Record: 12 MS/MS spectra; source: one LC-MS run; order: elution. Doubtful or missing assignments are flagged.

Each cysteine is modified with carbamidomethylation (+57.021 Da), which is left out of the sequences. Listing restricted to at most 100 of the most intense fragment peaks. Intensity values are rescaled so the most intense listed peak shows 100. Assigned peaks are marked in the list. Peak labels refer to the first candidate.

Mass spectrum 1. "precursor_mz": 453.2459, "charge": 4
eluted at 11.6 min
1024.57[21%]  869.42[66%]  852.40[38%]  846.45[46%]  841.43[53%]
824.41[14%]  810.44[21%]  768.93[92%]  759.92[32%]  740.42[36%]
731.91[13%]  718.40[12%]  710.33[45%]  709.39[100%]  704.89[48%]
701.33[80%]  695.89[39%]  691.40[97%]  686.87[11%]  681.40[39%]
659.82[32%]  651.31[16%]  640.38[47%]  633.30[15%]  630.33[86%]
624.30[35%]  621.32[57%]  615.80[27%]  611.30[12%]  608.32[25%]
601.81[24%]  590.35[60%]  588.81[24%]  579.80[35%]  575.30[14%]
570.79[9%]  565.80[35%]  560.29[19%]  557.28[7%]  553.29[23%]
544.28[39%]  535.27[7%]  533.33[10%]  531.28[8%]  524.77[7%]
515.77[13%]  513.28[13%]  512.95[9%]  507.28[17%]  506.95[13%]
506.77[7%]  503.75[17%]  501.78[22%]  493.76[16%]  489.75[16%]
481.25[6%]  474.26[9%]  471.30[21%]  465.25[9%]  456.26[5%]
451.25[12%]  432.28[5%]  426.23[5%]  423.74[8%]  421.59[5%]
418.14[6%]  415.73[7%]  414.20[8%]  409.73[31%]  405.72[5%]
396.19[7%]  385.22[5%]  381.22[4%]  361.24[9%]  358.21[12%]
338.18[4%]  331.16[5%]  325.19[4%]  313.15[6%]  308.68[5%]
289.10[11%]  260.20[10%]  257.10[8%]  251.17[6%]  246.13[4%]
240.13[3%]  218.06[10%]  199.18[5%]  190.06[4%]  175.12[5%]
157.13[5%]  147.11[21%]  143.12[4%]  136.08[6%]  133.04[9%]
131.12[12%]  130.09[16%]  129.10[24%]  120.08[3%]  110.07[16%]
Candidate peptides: no peptide assigned

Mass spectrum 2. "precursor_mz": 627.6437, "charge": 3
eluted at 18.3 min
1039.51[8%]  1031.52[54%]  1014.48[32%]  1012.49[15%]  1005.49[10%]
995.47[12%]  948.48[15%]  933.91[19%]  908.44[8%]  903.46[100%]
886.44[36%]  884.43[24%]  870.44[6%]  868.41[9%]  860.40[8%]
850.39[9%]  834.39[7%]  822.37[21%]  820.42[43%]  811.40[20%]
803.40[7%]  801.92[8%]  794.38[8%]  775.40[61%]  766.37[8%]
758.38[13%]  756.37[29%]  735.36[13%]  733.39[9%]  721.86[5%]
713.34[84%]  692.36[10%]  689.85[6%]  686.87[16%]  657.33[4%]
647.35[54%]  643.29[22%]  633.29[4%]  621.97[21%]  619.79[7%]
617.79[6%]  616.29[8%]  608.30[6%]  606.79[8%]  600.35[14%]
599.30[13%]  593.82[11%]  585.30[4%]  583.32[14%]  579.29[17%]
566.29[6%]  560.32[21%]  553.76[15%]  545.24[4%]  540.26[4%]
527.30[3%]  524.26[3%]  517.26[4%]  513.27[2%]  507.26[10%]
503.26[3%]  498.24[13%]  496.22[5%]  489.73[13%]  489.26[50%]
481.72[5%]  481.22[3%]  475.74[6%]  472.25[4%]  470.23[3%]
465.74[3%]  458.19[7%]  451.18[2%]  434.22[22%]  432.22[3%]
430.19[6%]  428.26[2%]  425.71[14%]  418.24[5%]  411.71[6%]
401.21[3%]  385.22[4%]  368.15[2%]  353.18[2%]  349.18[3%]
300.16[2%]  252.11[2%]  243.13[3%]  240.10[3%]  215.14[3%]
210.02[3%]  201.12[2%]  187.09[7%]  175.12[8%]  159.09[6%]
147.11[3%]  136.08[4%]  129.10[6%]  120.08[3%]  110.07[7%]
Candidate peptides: not identified

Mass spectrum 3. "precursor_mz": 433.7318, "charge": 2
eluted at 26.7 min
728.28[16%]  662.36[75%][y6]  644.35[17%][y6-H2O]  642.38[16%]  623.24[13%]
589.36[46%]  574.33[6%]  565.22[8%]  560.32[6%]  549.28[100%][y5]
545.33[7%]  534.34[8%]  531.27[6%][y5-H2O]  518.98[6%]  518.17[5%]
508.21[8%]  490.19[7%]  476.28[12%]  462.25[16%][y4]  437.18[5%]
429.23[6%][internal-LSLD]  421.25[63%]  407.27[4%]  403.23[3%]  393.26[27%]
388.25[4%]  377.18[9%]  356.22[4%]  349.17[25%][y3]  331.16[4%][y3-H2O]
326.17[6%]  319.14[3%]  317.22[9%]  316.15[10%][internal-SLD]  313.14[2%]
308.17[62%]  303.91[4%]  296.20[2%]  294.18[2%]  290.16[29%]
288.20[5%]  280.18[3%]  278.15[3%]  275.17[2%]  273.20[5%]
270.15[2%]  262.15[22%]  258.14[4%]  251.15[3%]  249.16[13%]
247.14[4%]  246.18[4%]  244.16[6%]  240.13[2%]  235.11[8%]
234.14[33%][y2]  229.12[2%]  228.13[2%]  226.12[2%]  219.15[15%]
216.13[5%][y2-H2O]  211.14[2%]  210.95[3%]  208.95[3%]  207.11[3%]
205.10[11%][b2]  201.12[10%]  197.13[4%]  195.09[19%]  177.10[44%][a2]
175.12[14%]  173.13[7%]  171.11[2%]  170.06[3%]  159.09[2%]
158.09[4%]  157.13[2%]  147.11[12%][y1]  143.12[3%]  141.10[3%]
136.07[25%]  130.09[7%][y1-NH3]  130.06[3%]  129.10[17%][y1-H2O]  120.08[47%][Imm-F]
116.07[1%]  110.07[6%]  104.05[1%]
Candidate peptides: {"GFLSLDSK": "confident, 98%"}
Mods: none | Molecular formula: C39H63N9O13 | Precursor error: -6.3 ppm | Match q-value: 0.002 | Protein: Uncharacterized protein (PPAR00522_LOCUS6499, A0A7S0URW2) | Stretches of unproven order: G1-F2

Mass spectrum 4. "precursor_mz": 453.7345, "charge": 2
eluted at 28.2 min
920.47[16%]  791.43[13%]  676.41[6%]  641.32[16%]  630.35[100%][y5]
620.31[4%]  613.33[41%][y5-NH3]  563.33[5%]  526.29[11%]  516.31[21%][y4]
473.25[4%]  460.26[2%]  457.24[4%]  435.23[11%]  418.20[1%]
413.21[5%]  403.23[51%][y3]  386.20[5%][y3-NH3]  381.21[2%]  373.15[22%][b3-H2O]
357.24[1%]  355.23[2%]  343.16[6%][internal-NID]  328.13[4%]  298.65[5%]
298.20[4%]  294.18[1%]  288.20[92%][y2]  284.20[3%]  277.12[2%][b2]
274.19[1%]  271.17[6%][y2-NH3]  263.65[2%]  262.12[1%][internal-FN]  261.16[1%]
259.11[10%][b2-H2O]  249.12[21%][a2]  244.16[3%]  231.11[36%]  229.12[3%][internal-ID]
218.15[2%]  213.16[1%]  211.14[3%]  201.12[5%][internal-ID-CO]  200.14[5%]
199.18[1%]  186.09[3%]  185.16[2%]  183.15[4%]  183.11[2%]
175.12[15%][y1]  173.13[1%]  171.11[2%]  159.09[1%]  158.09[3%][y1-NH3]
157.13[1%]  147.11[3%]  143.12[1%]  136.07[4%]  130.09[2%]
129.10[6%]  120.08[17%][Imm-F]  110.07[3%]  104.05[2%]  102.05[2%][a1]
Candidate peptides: {"EFNIDLR": "fairly confident, 90%"}
Mods: none | Molecular formula: C40H63N11O13 | Precursor error: -6.9 ppm | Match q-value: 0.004 | Protein: ACT domain-containing protein (PPAR00522_LOCUS12570, A0A7S0V0Y4) | Stretches of unproven order: E1-F2
Likely co-fragmented peptide: MPIVEDLKYPR/3 at m/z 454.25, with 435.23: y3 | 563.33: y4 | 676.41: y5 | 791.43: y6 | 920.47: y7

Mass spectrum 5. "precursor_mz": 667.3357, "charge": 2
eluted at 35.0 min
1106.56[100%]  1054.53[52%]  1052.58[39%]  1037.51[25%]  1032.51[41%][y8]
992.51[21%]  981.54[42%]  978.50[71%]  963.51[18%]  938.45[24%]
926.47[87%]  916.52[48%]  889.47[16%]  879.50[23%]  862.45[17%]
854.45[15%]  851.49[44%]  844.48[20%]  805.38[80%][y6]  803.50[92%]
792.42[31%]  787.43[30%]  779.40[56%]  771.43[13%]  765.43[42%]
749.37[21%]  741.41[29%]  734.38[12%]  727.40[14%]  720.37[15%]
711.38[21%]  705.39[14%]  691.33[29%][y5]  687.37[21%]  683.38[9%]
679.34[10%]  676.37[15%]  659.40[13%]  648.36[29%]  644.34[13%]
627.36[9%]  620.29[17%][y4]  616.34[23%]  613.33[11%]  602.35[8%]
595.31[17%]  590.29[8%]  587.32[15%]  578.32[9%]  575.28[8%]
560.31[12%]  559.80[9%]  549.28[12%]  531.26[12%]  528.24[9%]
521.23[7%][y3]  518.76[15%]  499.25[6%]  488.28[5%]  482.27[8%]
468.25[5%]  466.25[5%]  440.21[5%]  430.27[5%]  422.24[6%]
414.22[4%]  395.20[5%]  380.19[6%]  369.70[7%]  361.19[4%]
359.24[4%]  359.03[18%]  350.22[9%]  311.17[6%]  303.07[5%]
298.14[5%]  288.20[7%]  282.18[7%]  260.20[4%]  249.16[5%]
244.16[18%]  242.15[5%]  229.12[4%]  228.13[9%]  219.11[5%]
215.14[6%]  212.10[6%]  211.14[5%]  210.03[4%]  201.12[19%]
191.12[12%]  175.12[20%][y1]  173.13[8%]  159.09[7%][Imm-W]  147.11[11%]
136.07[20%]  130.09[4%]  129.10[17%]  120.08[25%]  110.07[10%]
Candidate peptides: {"TSLNLNAVCWR": "fairly confident, 85%", "something unlisted": "doubtful, 15%"}
Mods: only the fixed ones | Molecular formula: C57H92N18O17S | Precursor error: -3.0 ppm | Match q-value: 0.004 | Protein: tRNA pseudouridine synthase (PPAR00522_LOCUS3873, A0A7S0UNF2) | Stretches of unproven order: T1-L3, N4-L5, C9-W10

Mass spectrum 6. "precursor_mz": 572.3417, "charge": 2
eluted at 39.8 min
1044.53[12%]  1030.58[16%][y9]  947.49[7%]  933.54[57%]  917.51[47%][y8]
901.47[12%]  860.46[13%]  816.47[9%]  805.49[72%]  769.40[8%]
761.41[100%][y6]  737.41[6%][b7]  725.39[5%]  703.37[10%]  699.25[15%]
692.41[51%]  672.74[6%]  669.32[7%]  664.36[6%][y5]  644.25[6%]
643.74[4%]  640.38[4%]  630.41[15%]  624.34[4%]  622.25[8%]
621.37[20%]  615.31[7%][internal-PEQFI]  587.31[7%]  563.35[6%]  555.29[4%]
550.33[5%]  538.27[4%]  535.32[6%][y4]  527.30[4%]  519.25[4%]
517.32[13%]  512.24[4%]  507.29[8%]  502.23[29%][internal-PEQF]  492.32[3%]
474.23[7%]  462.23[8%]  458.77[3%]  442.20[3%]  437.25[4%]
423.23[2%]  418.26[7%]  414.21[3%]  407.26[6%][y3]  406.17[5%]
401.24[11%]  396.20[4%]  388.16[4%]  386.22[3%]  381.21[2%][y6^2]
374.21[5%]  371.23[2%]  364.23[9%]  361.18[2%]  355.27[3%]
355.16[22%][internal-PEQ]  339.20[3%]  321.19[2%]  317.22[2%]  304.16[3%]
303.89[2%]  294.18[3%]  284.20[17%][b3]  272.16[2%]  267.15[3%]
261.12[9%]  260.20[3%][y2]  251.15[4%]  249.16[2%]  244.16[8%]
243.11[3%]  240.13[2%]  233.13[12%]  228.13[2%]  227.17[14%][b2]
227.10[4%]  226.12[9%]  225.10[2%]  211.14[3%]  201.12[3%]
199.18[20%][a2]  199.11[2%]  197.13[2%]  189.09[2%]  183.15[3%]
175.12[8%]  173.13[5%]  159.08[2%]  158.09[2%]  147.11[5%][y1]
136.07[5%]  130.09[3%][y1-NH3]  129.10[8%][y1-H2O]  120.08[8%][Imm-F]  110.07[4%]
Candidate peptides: {"LLGVPEQFIK": "confident, 99%"}
Mods: none | Molecular formula: C55H90N12O14 | Precursor error: -1.0 ppm | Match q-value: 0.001 | Protein: GMP synthase [glutamine-hydrolyzing] (PPAR00522_LOCUS17703, A0A7S0YS74) | Stretches of unproven order: none

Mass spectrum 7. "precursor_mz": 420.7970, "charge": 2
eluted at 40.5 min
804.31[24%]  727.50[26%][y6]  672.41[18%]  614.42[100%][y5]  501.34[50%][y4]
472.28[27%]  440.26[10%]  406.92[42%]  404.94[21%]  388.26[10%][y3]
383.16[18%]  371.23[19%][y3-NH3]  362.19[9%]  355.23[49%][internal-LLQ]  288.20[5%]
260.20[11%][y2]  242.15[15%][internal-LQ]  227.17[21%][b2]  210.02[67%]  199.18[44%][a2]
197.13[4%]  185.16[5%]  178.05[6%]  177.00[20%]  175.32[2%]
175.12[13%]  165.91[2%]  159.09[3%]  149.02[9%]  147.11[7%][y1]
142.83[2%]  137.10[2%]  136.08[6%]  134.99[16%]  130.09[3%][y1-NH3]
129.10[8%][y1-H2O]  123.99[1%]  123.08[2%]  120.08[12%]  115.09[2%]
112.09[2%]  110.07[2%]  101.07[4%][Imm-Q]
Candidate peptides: {"LLLLQLK": "confident, 99%"}
Mods: none | Molecular formula: C41H77N9O9 | Precursor error: -5.9 ppm | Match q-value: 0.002 | Protein: IF140/IFT172/WDR19 TPR domain-containing protein (PPAR00522_LOCUS1226, A0A7S0URB1) | Stretches of unproven order: none

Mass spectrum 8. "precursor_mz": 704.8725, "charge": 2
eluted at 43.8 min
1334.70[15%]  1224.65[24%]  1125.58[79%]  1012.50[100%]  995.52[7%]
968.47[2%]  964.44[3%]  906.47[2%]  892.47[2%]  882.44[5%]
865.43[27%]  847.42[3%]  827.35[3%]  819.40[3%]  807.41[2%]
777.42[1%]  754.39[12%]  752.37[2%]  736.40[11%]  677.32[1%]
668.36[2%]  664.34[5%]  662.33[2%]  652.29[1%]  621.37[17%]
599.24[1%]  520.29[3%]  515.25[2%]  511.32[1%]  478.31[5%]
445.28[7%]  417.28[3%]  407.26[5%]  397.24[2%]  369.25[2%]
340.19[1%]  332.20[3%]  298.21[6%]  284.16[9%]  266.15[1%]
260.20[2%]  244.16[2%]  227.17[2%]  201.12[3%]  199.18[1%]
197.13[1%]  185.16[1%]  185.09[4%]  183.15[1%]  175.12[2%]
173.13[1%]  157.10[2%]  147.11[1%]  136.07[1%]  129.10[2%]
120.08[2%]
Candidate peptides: no peptide assigned

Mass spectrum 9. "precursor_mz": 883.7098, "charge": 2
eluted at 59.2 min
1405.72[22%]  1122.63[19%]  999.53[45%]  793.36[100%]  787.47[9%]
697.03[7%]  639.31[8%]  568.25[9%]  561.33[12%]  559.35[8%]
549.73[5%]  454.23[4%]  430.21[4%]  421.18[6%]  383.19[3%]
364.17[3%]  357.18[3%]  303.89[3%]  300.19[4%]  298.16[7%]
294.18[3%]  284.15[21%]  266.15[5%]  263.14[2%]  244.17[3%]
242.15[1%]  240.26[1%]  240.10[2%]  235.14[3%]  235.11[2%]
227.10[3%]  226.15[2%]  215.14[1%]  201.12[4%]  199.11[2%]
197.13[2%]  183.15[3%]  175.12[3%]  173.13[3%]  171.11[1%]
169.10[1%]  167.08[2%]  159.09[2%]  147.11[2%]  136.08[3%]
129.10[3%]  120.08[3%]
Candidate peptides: no reliable match

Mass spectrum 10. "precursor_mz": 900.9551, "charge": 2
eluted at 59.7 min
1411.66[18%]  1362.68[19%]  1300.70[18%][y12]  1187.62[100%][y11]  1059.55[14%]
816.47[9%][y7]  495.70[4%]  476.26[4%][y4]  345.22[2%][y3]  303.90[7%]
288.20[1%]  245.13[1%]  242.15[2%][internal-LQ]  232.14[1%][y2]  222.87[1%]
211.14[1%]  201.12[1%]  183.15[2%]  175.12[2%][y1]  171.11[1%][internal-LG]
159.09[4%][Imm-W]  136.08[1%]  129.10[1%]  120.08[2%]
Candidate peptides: {"GAWGELGAQDVLQMLGR": "confident, 99%"}
Mods: none | Molecular formula: C78H125N23O24S | Precursor error: -1.8 ppm | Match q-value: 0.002 | Protein: RNA helicase (PPAR00522_LOCUS1280, A0A7S0UNA4) | Stretches of unproven order: G1-E5, G7-D10, V11-Q13

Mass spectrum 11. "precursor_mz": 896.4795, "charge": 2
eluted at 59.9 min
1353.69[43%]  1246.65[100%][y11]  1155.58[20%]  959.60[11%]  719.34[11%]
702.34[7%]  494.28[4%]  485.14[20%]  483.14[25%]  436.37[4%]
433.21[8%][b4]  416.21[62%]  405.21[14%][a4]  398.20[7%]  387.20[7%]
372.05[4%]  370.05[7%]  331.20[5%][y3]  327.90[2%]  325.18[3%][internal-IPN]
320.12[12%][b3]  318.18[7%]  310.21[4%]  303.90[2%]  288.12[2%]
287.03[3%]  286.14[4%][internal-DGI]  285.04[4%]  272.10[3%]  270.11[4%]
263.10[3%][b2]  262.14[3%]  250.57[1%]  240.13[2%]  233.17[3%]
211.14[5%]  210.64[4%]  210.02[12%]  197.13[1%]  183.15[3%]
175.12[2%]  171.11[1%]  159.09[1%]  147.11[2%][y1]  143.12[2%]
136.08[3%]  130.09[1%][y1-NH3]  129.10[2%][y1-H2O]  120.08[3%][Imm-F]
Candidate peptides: {"FDGIIPNLFTEITPSK": "tentative, 60%", "something unlisted": "tentative, 40%"}

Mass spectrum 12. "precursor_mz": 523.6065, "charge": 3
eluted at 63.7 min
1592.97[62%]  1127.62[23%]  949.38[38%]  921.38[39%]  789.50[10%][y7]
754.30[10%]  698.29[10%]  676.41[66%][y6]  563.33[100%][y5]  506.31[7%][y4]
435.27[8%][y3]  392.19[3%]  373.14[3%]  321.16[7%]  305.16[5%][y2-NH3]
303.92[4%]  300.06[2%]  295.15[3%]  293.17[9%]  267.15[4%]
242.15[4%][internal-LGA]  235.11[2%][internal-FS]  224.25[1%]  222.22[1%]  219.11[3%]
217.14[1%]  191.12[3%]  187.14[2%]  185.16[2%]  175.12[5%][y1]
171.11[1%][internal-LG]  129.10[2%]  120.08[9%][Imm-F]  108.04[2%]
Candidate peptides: {"NGSDFSATILGALFR": "fairly confident, 90%"}
Mods: none | Molecular formula: C70H109N19O22 | Precursor error: -1.1 ppm | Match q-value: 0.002 | Protein: ACT domain-containing protein (PPAR00522_LOCUS12570, A0A7S0V0Y4) | Stretches of unproven order: N1-T8, L13-F14

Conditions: Sample organism: Polytomella sp. SAG 198.80. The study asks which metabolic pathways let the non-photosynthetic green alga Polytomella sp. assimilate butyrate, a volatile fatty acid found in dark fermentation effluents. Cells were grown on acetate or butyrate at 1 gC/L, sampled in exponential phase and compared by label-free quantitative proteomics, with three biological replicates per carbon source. Sample conditions: strain: SAG 198.80; material: cells; medium: HAP medium with acetate (1 gC/L); time: exponential growth phase. Cleavage enzyme: trypsin. The mass spectrometer was Q Exactive HF.